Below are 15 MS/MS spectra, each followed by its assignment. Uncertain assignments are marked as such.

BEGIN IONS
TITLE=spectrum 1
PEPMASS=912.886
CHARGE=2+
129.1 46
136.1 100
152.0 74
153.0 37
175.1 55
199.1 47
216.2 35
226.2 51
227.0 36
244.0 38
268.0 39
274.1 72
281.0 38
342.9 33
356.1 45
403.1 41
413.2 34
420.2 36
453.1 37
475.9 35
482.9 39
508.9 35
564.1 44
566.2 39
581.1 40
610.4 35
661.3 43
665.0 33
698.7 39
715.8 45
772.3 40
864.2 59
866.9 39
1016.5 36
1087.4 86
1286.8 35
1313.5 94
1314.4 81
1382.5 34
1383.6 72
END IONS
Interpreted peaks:
m/z 175.1: y1
m/z 216.2: a2
m/z 244.0: b2
m/z 274.1: y2
m/z 403.1: y3
m/z 508.9: y8²⁺
m/z 581.1: a5
m/z 661.3: y5
m/z 864.2: prec-H3PO4²⁺
m/z 1016.5: y8
m/z 1087.4: y9
Hits: {"ENT(ph)PSEANLQEEEVR": "about even", "ENTPS(ph)EANLQEEEVR": "about even"}
Species: Mus musculus

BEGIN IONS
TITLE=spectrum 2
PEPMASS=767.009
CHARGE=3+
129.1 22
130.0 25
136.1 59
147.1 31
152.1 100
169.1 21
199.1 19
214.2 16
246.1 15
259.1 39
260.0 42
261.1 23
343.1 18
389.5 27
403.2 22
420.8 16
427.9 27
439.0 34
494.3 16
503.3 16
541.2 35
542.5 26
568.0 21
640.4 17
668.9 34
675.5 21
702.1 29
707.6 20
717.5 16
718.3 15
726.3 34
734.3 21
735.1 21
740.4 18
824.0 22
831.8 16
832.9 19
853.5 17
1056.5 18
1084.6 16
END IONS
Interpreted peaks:
m/z 129.1: y1-H2O
m/z 130.0: y1-NH3
m/z 147.1: y1
m/z 246.1: y2
m/z 343.1: y3
m/z 541.2: y15-H3PO4³⁺ or y9²⁺
m/z 542.5: y10-H3PO4²⁺
m/z 740.4: y7-H3PO4
m/z 853.5: y8-H3PO4
Hits: {"GS(ph)LSRSSS(ph)PVTELTARS(ph)PVK": "less likely", "GSLS(ph)RSSS(ph)PVTELTARS(ph)PVK": "less likely", "GSLSRSS(ph)S(ph)PVTELTARS(ph)PVK": "less likely", "GSLSRS(ph)SS(ph)PVTELTARS(ph)PVK": "less likely"}

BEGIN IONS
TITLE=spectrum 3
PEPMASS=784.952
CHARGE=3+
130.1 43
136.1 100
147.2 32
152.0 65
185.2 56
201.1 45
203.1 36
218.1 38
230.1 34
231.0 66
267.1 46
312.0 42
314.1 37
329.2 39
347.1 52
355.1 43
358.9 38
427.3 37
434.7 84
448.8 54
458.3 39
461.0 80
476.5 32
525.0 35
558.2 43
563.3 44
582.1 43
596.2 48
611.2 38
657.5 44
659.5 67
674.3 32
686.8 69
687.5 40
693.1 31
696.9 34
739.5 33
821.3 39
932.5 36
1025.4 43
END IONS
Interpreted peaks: nothing assigned
Hits: not identified

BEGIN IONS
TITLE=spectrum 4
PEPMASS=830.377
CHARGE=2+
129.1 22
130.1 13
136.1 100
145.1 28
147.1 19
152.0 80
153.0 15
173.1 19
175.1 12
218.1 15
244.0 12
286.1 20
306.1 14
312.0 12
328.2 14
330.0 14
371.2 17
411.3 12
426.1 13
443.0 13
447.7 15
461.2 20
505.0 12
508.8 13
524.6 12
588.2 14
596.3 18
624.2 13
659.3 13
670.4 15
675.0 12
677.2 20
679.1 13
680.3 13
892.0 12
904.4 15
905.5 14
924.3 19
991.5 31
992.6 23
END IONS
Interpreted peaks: nothing assigned
Hits: no confident match

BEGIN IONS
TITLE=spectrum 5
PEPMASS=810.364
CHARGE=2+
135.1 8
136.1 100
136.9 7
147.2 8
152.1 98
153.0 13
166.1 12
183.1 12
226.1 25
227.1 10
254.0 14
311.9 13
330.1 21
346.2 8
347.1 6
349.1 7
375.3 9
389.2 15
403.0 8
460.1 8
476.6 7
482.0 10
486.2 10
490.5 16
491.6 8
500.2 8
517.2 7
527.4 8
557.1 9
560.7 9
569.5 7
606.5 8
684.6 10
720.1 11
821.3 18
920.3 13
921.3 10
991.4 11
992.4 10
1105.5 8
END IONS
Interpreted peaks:
m/z 136.1: immonium Y
m/z 147.2: y1
m/z 254.0: b3-H3PO4
m/z 375.3: y3
m/z 720.1: y6
m/z 821.3: y7
m/z 920.3: y8
m/z 921.3: y8 13C
m/z 991.4: y9
m/z 1105.5: y10
Hits: {"AS(ph)LYNAVTTEDVEK": "more likely than not", "ASLY(ph)NAVTTEDVEK": "less likely"}
Species: Mus musculus

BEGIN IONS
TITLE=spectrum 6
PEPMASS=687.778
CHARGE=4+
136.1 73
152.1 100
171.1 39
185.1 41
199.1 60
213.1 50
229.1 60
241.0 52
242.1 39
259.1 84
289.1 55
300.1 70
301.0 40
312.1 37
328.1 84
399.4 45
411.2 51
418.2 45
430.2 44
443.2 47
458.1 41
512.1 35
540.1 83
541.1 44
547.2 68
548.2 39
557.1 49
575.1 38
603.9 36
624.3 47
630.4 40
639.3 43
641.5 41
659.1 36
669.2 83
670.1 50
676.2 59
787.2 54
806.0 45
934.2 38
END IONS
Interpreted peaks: nothing assigned
Hits: no peptide assigned

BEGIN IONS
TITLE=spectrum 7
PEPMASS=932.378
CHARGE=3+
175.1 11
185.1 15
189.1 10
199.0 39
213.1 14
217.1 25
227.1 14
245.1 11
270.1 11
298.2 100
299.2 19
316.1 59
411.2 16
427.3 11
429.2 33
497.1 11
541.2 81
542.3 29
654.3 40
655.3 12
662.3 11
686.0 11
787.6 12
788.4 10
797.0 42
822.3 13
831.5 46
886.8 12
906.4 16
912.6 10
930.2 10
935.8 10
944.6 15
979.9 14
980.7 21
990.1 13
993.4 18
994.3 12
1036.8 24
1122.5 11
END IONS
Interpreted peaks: nothing assigned
Hits: not identified

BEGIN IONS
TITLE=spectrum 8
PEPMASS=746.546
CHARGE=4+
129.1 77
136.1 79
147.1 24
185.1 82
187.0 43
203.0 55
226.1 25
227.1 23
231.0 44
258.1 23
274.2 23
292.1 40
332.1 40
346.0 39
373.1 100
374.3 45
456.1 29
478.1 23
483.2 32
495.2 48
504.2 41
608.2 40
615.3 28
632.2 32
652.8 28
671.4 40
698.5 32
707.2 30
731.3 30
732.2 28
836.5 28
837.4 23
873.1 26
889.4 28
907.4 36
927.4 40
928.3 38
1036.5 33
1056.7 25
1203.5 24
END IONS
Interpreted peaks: nothing assigned
Hits: unidentified

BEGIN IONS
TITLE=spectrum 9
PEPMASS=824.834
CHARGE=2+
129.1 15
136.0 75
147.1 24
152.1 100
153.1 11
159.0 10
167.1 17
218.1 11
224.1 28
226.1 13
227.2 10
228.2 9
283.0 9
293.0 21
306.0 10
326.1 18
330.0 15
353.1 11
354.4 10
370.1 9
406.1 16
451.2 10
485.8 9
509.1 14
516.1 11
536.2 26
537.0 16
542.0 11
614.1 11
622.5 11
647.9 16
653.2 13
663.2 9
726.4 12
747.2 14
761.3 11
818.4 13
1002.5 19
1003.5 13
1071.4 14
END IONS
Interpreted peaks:
m/z 129.1: y1-H2O
m/z 147.1: y1
m/z 159.0: b2
m/z 218.1: y2
m/z 326.1: b3
m/z 406.1: y4
m/z 747.2: y8
m/z 818.4: y9
m/z 1002.5: y11
m/z 1003.5: y11 13C
m/z 1071.4: y12-H3PO4
Hits: {"TGS(ph)PGS(ph)PSAGGVQSTAK": "highly likely"}
Chemical formula: C60H103N19O31P2
Calculated monoisotopic mass: 1647.6543 Da
Species: Mus musculus
Residues whose order the peaks leave open: T1-G2, P4-S6, P7-S8, G10-Q13, S14-T15

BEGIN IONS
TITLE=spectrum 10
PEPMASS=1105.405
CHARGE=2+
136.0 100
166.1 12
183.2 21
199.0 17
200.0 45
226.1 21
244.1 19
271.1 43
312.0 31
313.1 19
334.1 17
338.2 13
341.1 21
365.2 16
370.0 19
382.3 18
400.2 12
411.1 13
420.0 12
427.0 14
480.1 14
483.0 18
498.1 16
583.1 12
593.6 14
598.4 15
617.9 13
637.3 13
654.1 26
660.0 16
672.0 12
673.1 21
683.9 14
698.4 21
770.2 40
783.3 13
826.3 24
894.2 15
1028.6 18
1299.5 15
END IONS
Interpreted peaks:
m/z 183.2: b2-NH3
m/z 200.0: b2
m/z 226.1: y2-H2O
m/z 244.1: y2
m/z 271.1: b3
m/z 400.2: y4-H3PO4
m/z 411.1: y3
m/z 480.1: y4-H2O
m/z 498.1: y4
m/z 770.2: y7
m/z 826.3: b8-H3PO4
Hits: {"AQAVS(ph)EEEEEEEGQSSS(ph)PK": "highly likely", "AQAVS(ph)EEEEEEEGQSS(ph)SPK": "less likely"}
Chemical formula: C81H130N22O46P2
Calculated monoisotopic mass: 2208.7985 Da
Species: Mus musculus
Residues whose order the peaks leave open: A1-Q2, V4-E12, G13-S15, P18-K19

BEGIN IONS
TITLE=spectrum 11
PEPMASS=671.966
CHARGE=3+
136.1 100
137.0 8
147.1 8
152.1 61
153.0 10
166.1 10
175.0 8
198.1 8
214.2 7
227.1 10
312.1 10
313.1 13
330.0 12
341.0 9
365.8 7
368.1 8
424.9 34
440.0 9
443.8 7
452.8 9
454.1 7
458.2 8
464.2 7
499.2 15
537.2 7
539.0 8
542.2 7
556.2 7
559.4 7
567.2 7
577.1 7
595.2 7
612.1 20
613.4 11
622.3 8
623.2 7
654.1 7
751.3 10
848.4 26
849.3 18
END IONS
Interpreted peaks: nothing assigned
Hits: unknown

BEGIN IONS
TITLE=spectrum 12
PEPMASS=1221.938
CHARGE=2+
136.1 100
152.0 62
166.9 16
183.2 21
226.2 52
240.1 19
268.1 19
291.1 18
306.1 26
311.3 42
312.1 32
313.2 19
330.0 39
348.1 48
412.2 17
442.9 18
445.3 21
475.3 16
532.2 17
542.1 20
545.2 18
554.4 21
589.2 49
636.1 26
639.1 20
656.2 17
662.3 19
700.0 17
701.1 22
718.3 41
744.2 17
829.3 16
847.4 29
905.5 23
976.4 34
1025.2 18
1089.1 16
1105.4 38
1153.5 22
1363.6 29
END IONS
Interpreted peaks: nothing assigned
Hits: none found

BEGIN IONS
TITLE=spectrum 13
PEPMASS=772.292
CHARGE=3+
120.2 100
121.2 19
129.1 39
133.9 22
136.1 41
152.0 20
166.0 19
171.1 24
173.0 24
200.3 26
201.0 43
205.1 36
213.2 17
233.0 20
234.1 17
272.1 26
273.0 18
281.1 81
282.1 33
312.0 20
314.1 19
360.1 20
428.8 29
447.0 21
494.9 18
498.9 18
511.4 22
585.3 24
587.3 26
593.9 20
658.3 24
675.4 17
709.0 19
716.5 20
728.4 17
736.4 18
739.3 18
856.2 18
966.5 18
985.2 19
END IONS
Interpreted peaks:
m/z 120.2: immonium F
m/z 133.9: y1
m/z 173.0: a2
m/z 201.0: b2
m/z 272.1: b3
m/z 281.1: y2
m/z 428.8: b8-H3PO4²⁺
m/z 658.3: b6
m/z 716.5: b13-H3PO4²⁺
Hits: {"AEAKEES(ph)EESDEDMGFGLFD": "more likely than not", "AEAKEESEES(ph)DEDMGFGLFD": "less likely"}
Species: Mus musculus

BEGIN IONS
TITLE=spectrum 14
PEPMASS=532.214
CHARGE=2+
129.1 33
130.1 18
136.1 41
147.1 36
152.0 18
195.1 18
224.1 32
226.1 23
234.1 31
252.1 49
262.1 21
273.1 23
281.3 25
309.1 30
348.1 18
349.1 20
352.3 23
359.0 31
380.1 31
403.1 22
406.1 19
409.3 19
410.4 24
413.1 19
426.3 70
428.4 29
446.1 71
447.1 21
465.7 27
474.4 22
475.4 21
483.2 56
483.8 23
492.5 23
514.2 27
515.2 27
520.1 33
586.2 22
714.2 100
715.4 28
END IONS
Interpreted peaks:
m/z 129.1: y1-H2O
m/z 147.1: y1
m/z 224.1: a3
m/z 226.1: b6²⁺
m/z 234.1: b3-H2O
m/z 252.1: b3
m/z 262.1: y2
m/z 309.1: b4
m/z 349.1: y3
m/z 380.1: b5
m/z 410.4: b10-H3PO4²⁺
m/z 426.3: y9-H3PO4²⁺
m/z 446.1: y4
m/z 447.1: y4 13C
m/z 483.2: prec-H3PO4²⁺
m/z 520.1: b7-H3PO4
m/z 586.2: y6-H3PO4
m/z 714.2: y8-H3PO4
m/z 715.4: y8-H3PO4 13C
Hits: {"GGHGAAS(ph)PSDK": "almost certain"}
Chemical formula: C39H63N14O19P
Calculated monoisotopic mass: 1062.4132 Da
Species: Mus musculus
Residues whose order the peaks leave open: G1-H3

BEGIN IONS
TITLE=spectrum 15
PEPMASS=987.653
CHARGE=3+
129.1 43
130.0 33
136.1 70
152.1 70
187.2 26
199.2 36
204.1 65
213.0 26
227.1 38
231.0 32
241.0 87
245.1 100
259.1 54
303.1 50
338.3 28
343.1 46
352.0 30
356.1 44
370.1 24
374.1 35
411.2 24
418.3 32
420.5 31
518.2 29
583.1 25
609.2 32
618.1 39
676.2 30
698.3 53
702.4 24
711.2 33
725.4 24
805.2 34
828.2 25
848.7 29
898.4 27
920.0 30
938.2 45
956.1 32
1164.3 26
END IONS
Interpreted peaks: nothing assigned
Hits: unidentified

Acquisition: The biological material was derived from Mus musculus. The measurements were made on Orbitrap Fusion Lumos. Fragment tolerance: 0.5 m/z.